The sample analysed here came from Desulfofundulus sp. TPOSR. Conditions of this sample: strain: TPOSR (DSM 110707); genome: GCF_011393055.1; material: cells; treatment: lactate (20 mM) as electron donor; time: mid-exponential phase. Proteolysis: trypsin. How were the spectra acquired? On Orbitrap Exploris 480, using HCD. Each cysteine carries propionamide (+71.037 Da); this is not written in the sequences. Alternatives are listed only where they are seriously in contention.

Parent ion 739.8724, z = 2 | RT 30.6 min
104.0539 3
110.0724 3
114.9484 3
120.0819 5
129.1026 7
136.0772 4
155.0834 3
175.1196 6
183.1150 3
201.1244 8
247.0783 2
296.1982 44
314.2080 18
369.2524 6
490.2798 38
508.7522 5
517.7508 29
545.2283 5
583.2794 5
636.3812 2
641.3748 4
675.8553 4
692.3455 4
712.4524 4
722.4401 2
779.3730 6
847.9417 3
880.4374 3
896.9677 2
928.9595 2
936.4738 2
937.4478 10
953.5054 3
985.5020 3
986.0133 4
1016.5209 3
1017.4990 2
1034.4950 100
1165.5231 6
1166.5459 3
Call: ISLMPGTSSDPAFR (prob. 99%)
PTMs: none; Monoisotopic mass: 1477.7235 Da; Explained intensity: 74%; Bonds covered: 8 of 13; Protein: Formate--tetrahydrofolate ligase (fhs, A0A1M6DXT7); Residues: 558-571; Neutral mass: 1477.730 Da; Specificity: one end was not made by the enzyme
Fragment matches:
104.0539 3 immonium M
110.0724 3 n/a
114.9484 3 n/a
120.0819 5 immonium F
129.1026 7 n/a
136.0772 4 n/a
155.0834 3 internal PG
175.1196 6 y1
183.1150 3 b2-18
201.1244 8 b2
247.0783 2 n/a
296.1982 44 b3-18
314.2080 18 b3
369.2524 6 n/a
490.2798 38 y4
508.7522 5 n/a
517.7508 29 y10^2
545.2283 5 n/a
583.2794 5 n/a
636.3812 2 n/a
641.3748 4 n/a
675.8553 4 n/a
692.3455 4 y6
712.4524 4 n/a
722.4401 2 n/a
779.3730 6 y7
847.9417 3 n/a
880.4374 3 n/a
896.9677 2 n/a
928.9595 2 n/a
936.4738 2 n/a
937.4478 10 y9
953.5054 3 n/a
985.5020 3 n/a
986.0133 4 n/a
1016.5209 3 n/a
1017.4990 2 n/a
1034.4950 100 y10
1165.5231 6 n/a
1166.5459 3 n/a